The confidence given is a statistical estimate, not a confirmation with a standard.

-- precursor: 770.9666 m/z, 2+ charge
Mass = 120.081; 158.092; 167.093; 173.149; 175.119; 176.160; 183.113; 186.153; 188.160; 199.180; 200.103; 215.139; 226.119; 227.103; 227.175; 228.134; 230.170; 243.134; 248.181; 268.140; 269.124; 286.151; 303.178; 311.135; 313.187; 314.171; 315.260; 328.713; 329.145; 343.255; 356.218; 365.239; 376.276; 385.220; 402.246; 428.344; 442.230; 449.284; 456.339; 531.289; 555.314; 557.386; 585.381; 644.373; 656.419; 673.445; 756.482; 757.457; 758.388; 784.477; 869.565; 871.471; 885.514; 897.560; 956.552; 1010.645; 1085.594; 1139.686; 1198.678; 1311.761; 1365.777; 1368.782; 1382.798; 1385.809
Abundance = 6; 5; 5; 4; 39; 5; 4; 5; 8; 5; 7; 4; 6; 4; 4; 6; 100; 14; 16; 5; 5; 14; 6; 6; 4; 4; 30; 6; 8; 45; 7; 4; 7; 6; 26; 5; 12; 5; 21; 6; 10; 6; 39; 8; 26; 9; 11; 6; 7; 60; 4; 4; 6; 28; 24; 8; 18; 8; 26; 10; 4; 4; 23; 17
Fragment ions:
- 175.119: y1
- 303.178: y2
- 402.246: y3
- 531.289: y4
- 644.373: y5
- 757.457: y6
- 885.514: y7
- 956.552: y8
- 1085.594: y9
- 1198.678: y10
- 343.255: b1
- 456.339: b2
- 585.381: b3
- 656.419: b4
- 784.477: b5
- 897.560: b6
- 1010.645: b7
- 1139.686: b8
- 158.092: y1-NH3
- 286.151: y2-NH3
- 385.220: y3-NH3
- 315.260: a1
- 428.344: a2
- 557.386: a3
- 756.482: a5
- 869.565: a6
- 199.180: int. IL-CO
- 200.103: int. AQ
- 215.139: int. LE-CO
- 227.175: int. IL
- 228.134: int. VQ
- 243.134: int. LE
- 311.135: int. EAQ-H2O
- 313.187: int. AQI
- 314.171: int. LEA
- 329.145: int. EAQ
- 356.218: int. ILE
- 442.230: int. LEAQ
- 230.170: cleaved tag
Call: [TMT6plex]-LLEAQILEVQR [secure]
Elemental formula: C66[13C]4H122N17[15N]O20 | Error: -0.1 ppm | Explained intensity: 78% | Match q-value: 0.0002 | Observed mass: 1539.919 Da | Residues the ladder does not order: none

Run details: The sample under study is from Rattus norvegicus. Experimental condition: material: whole brain. The proteins were cleaved with trypsin. The spectra come from Orbitrap Fusion, and fragmentation was by HCD.